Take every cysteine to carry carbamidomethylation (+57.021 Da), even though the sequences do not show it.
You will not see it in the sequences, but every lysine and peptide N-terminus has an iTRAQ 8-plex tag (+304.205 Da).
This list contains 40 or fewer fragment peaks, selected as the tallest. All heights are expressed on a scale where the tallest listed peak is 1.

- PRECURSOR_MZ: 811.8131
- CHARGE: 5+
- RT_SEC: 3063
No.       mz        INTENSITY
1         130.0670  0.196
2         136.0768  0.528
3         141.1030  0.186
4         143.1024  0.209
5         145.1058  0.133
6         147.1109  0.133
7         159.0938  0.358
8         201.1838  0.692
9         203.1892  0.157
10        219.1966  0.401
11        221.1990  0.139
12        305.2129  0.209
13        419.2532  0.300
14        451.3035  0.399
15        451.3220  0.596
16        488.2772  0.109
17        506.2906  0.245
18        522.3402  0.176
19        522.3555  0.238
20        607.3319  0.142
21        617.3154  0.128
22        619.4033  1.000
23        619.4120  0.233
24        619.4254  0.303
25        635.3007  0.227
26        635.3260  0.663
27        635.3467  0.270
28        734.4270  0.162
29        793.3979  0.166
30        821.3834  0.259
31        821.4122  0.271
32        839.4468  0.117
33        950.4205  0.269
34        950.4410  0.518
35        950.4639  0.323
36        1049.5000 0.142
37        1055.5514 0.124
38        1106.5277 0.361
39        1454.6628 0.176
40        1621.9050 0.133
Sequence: NSEWEVGYNAMTDKYENLVEAGVIDPAK (prob. 0.90)
Chemical formula: C159[13C]21H280N43[15N]3O57S
Error: -11.6 ppm
Matched intensity: 48%
Bond coverage: 12 of 27
Protein match: RuBisCO large subunit-binding protein subunit alpha (Ahy_A03g016918, A0A445E4X3)
Position in protein: 589-616
Peak identities:
  136.0768 Imm-Y
  159.0938 Imm-W
  305.2129 tag ion
  419.2532 b1
  451.3220 y1
  488.2772 b2-H2O
  506.2906 b2
  522.3555 y2
  607.3319 a3
  617.3154 b3-H2O
  619.4120 y3
  635.3260 b3
  734.4270 y4
  821.4122 b4
  839.4468 int. KYEN
  950.4410 b5
  1049.5000 b6
  1106.5277 b7
  1454.6628 b10

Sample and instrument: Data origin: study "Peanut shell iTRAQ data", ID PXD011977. The origin of the sample is Arachis hypogaea. Sample conditions: run type: fraction series; material: shell; extract: high-pH reversed-phase peptide fraction; itraq channels: mixed treatment conditions. The proteins had been digested by trypsin. Data were collected on TripleTOF 5600.